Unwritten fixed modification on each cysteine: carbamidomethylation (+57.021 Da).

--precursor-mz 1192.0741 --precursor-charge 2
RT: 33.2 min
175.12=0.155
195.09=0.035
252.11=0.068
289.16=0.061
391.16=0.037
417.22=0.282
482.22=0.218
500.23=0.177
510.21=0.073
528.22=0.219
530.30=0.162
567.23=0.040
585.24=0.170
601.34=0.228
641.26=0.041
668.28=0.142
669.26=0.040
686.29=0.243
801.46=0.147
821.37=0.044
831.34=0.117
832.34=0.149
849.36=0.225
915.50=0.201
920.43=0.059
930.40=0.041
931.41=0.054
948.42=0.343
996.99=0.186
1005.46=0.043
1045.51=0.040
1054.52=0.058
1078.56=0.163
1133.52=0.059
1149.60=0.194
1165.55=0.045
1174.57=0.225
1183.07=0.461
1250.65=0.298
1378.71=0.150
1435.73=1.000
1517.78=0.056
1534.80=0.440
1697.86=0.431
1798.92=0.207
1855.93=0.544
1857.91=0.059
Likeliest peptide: EFNHGTYVGQTAYNSLAIQNR (prob. 99%)
Modifications: none
Monoisotopic mass: 2382.1353 Da
Mass error: -0.7 ppm
Backbone bonds with an ion: 17 of 20
Protein: Lipoprotein (MXAN_1338, Q1DCM8)
Location: 44-64
Residues the ladder does not order: E1-N3, S15-L16
Ions assigned: 175.12 y1+; 289.16 y2+; 417.22 y3+; 530.30 y4+; 601.34 y5+; 801.46 y7+; 915.50 y8+; 1078.56 y9+; 1149.60 y10+; 1250.65 y11+; 1378.71 y12+; 1435.73 y13+; 1534.80 y14+; 1697.86 y15+; 1798.92 y16+; 1855.93 y17+; 996.99 y18++; 391.16 b3+; 528.22 b4+; 585.24 b5+; 686.29 b6+; 849.36 b7+; 948.42 b8+; 1005.46 b9+; 1517.78 y14-NH3+; 1045.51 y19-NH3++; 510.21 b4-H2O+; 567.23 b5-H2O+; 668.28 b6-H2O+; 669.26 b6-NH3+; 831.34 b7-H2O+; 930.40 b8-H2O+; 931.41 b8-NH3+; 500.23 a4+; 920.43 a8+; 1183.07 p-H2O++; 195.09 internal HG; 252.11 internal NH

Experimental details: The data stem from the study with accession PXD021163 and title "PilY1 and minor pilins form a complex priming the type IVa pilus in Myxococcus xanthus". Sample source (organism): Myxococcus xanthus DK 1622. Experimental condition: strain: DK1622 derivative. Digestion was done with trypsin. MS used: Q Exactive.